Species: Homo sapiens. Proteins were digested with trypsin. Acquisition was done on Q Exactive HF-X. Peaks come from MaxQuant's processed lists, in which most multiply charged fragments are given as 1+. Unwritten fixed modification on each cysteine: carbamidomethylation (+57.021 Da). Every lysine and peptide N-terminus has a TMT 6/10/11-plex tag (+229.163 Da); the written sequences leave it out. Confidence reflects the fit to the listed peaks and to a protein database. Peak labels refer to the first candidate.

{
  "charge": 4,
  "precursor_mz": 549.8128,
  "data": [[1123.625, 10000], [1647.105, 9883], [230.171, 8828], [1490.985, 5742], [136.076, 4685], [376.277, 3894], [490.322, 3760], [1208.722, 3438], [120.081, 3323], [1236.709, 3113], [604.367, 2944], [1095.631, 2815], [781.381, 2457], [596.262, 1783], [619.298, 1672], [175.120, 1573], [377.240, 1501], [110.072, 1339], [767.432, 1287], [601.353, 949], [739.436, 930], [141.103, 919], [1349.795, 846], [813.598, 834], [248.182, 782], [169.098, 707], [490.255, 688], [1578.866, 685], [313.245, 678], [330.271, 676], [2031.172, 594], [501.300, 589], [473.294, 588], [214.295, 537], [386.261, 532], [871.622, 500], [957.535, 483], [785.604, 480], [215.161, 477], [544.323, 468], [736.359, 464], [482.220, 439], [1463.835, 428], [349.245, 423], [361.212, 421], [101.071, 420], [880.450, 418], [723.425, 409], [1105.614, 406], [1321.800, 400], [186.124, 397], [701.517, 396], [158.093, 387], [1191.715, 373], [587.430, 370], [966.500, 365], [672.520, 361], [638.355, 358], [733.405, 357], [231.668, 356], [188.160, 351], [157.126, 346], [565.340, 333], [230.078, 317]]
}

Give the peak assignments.
ion	m/z
y1	376.277
y2	490.322
y4	733.405
b1	361.212
b2	490.255
b3	619.298
b5	1123.625
b6	1236.709
b7	1349.795
b8	1463.835
b9	1578.866
y2-NH3	473.294
y3-NH3	601.353
b5-H2O	1105.614
a5	1095.631
a6	1208.722
a7	1321.800
Q immonium	101.071
F immonium	120.081
cleaved tag	230.171

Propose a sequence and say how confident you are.
MEEFKILNDQNK (confident, 99%)

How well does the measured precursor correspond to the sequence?
Expected m/z 549.8130; deviation -0.4 ppm.